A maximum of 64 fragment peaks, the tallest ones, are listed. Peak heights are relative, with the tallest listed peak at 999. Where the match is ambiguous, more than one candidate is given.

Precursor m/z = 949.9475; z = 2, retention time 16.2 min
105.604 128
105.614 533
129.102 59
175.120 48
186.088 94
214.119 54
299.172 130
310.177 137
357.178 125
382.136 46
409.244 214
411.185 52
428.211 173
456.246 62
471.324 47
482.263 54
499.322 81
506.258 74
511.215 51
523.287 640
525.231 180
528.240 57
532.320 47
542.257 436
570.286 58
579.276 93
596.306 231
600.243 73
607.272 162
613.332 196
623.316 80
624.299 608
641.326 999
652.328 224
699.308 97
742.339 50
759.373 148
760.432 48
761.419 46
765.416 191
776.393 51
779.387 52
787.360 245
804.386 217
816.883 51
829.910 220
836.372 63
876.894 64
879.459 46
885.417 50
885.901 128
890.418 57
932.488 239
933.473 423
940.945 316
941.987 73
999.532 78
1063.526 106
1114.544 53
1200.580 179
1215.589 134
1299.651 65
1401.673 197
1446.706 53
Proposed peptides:
1. EHDAFVHMGDVEGATRK	firm, 99%
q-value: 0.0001
Protein: H(2)/formate:CoB-CoM heterodisulfide,ferredoxin reductase subunit A (hdrA, Q6LWL2)
Position in protein: 101-117
Taxon: Methanococcus maripaludis
Precursor neutral mass: 1897.880 Da
Order not shown by the fragments: G9-D10, V11-E12, G13-R16
Peak identities: y1-H2O at 129.10, internal VEGA at 357.18, b3 at 382.14, y5 at 532.32, b5 at 600.24, y12-H2O^2 at 641.33, b6 at 699.31, y14^2 at 759.37, y7 at 760.43, y15^2 at 816.88, b7 at 836.37, b16^2 at 876.89, y16^2 at 885.42, y9 at 932.49, precursor-H2O^2 at 940.95, y10 at 1063.53, y11 at 1200.58, y12 at 1299.65, y13 at 1446.71
Probable second peptide in the scan: KLTGVWTDTHSEELKR [z=2] - y1 at 175.12, b5 at 499.32, y6 at 761.42, y9 at 1114.54, y11 at 1401.67

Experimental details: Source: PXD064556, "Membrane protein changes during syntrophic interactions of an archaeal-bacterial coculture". The study covers Nitratidesulfovibrio vulgaris str. Hildenborough and Methanococcus maripaludis S2. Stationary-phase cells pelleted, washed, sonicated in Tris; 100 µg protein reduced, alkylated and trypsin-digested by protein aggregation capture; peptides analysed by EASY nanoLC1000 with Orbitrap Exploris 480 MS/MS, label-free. Sample conditions: treatment: monoculture; material: whole cells; medium: CCMA medium, anaerobic, 37 °C; time: stationary phase. Protease used: trypsin. Fragment spectra were generated by HCD and measured on Orbitrap Exploris 480.